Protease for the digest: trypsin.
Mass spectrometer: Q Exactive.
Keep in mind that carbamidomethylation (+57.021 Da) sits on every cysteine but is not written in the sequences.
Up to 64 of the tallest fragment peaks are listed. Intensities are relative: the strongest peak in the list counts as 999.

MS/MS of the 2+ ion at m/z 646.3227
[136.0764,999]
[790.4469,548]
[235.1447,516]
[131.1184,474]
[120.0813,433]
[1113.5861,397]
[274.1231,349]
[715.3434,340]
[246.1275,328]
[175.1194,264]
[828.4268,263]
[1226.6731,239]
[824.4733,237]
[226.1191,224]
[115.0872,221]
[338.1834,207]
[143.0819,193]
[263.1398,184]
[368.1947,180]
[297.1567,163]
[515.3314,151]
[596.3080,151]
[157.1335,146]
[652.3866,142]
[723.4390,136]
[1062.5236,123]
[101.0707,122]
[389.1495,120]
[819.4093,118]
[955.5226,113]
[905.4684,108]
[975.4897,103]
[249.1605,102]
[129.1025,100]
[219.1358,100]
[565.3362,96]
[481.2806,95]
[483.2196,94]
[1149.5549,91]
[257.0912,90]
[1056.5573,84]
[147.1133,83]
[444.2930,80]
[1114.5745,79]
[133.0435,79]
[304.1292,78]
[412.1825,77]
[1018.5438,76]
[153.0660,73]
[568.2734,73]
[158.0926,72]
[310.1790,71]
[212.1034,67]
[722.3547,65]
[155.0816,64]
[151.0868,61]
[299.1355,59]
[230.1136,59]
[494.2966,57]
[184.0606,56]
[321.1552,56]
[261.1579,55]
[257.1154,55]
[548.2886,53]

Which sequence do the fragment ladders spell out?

The precursor ion (m/z 646.3227, charge 2+) has a neutral mass of 1290.631 Da.

y series (read from the C-terminus; start 19.018, water plus a proton):
y1 175.1194: +156.1016 = R
y2 338.1834: +163.0640 = Y
y4 568.2734: +230.0900 = maybe E + T, or M + V; order not shown
y5 715.3434: +147.0700 = F
y6 828.4268: +113.0834 = L/I
y7 975.4897: +147.0629 = F
y8 1062.5236: +87.0339 = S
y9 1149.5549: +87.0313 = S
Remainder from the last y ion to MH+: 142.08 = possibly A + A

The b-ion series, read from the N-terminus, with a start of 1.007 (one proton):
b2 143.0819: +142.0746 = possibly A + A
b3 230.1136: +87.0317 = S

Combined: (142.0746 Da)SSFLF(230.0900 Da)YR. These steps give only the mass of each gap. Read L as L or I.

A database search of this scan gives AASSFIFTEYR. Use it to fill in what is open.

142.0746: AA, 142.074 by calculation
230.0900: TE, 230.090 by calculation
The whole peptide comes to 1290.624 Da, against 1290.631 measured.

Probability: 99%
Assigned peaks: a2+ 115.0872, imm(F) 120.0813, imm(Y) 136.0764, b2+ 143.0819, y1-NH3+ 158.0926, y1+ 175.1194, b3-H2O+ 212.1034, b3+ 230.1136, b4-H2O+ 299.1355, y2-NH3+ 321.1552, y2+ 338.1834, y4+ 568.2734, y5+ 715.3434, y6+ 828.4268, y7+ 975.4897, y8+ 1062.5236, y9+ 1149.5549